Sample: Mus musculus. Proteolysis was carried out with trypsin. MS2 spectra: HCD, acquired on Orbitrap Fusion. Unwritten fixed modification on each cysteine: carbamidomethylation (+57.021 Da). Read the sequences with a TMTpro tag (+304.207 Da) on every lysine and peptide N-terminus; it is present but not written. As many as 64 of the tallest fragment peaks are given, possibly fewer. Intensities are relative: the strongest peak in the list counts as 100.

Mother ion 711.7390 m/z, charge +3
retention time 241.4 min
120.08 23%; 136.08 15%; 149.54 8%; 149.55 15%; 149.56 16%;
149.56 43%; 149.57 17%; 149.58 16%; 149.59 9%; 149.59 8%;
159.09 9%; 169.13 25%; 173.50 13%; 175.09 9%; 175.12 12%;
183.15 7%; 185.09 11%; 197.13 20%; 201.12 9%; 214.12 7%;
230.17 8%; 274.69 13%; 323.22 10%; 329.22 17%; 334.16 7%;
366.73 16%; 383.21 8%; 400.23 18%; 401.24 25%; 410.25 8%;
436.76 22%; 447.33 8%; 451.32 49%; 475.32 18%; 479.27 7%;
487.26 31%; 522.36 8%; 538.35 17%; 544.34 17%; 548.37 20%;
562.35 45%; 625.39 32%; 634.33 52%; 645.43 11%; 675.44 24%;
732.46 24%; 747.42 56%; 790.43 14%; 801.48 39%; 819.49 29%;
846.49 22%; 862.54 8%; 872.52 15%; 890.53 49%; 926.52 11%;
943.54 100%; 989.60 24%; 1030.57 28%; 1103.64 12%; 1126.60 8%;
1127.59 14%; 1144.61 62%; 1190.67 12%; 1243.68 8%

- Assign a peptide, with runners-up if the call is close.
  GLSLGSAVNSPVLFSPAGR
Estimated confidence: high
Competing matches: none close

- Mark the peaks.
  120.08 immonium F; 169.13 internal PV-CO; 175.12 y_1; 185.09 internal SP; 197.13 internal PV; 201.12 internal LS; 214.12 internal VN; 383.21 y_4-NH3; 400.23 y_4; 447.33 a_2; 475.32 b_2; 487.26 y_5; 544.34 b_3-H2O; 562.35 b_3; 634.33 y_6; 675.44 b_4; 732.46 b_5; 747.42 y_7; 801.48 b_6-H2O; 819.49 b_6; 846.49 y_8; 862.54 a_7; 872.52 b_7-H2O; 890.53 b_7; 943.54 y_9; 989.60 b_8; 1030.57 y_10; 1103.64 b_9; 1126.60 y_11-H2O; 1127.59 y_11-NH3; 1144.61 y_11; 1190.67 b_10; 1243.68 y_12

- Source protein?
  Nuclear pore complex protein Nup133 (Nup133, Q8R0G9), residues 35 to 53.

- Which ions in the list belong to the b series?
  b2, b3, b4, b5, b6, b7, b8, b9 and b10.

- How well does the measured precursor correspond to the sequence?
  theoretical_mz=711.7378; error=+1.7 ppm.